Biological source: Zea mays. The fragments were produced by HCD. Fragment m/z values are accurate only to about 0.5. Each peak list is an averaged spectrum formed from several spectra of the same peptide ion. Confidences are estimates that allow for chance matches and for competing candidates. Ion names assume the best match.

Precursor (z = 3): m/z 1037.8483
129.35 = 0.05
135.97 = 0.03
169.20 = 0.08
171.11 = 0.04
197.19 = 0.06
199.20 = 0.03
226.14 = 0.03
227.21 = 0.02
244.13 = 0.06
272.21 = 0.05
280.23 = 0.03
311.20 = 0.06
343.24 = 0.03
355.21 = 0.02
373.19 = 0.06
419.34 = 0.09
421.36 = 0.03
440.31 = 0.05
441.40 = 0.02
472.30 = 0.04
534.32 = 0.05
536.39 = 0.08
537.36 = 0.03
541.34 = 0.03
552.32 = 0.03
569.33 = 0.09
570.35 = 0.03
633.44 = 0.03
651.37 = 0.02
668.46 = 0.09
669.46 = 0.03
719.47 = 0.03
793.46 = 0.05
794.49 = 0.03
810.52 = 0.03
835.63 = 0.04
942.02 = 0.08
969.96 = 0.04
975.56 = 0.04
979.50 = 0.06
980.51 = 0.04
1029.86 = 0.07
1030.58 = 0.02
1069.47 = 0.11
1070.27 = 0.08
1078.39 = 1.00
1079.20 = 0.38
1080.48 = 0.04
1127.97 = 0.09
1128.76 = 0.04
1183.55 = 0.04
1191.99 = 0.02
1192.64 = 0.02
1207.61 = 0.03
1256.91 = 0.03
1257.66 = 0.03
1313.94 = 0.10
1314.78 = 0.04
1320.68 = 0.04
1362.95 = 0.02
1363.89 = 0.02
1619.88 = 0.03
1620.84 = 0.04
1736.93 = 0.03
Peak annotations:
m/z 419.34: y4
m/z 534.32: y5
m/z 633.44: y6
m/z 793.46: y7
m/z 979.50: y8
m/z 1207.61: y10
m/z 1320.68: y11
m/z 1619.88: y15
m/z 810.52: y15++
m/z 1029.86: y19++
m/z 1078.39: y20++
m/z 1127.97: y21++
m/z 1256.91: y23++
m/z 1313.94: y24++
m/z 171.11: b2-H2O
m/z 272.21: b3-H2O
m/z 1069.47: y20-H2O++ or y20-NH3++
m/z 794.49: y7 isotope
m/z 980.51: y8 isotope
ID: STTPVNEEVPPLLDGGGKLEVWC[+57.0215]VDGNTK
Estimated confidence: 99%
PTMs: carbamidomethylation on C23
Calculated monoisotopic mass: 3110.5230 Da
Matched intensity: 47%
Cleavages seen: 13 of 28
Order not fixed by the main ion series: S1-V5, P11-D14, G15-K18, E20-V21, G26-K29